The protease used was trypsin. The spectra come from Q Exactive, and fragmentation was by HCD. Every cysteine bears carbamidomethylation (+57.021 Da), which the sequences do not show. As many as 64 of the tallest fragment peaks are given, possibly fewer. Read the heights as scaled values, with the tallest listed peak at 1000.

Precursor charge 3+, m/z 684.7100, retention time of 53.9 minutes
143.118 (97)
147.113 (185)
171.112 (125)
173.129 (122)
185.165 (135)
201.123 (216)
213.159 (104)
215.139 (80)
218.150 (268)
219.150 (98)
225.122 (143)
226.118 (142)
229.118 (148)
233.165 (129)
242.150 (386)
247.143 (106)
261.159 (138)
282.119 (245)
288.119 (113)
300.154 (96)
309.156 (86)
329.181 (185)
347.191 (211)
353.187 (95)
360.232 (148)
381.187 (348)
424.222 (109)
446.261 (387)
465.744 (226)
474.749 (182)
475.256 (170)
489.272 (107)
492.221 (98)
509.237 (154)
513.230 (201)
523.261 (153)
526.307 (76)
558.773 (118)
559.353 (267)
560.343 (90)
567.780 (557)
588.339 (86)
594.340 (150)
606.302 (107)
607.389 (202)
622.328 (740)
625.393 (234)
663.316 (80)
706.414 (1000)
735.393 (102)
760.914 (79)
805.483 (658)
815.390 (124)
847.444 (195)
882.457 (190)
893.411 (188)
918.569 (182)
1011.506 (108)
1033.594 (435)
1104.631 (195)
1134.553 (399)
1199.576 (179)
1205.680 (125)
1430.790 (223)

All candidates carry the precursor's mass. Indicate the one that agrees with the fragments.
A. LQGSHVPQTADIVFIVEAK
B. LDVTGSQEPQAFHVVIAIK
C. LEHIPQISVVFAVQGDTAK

Which one? A, LQGSHVPQTADIVFIVEAK. b and y ions matched: 19 for A, 2 for B and 3 for C.

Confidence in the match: very high, 99%
Explained peaks:
mz,ion
706.414,y6
622.328,b6
805.483,y7
567.780,b11++
1033.594,y9
1134.553,b11
446.261,y4
242.150,b2
381.187,internal GSHV
218.150,y2
282.119,internal GSH
465.744,b9-H2O++
1430.790,y13
201.123,y2-NH3
347.191,y3
513.230,internal PQTAD
847.444,b8
1104.631,y10
147.113,y1
329.181,y3-H2O
918.569,y8
474.749,b9++
475.256,internal DIVF
523.261,b5
594.340,y11-H2O++
360.232,internal IVF
229.118,internal DI
225.122,b2-NH3
226.118,internal PQ
261.159,internal FI
185.165,internal IV-CO
233.165,internal FI-CO
1205.680,y11
558.773,b11-H2O++
288.119,internal TAD
424.222,b8++
489.272,internal FIVE
247.143,internal VF
213.159,internal IV
219.150,internal VF-CO
300.154,internal ADI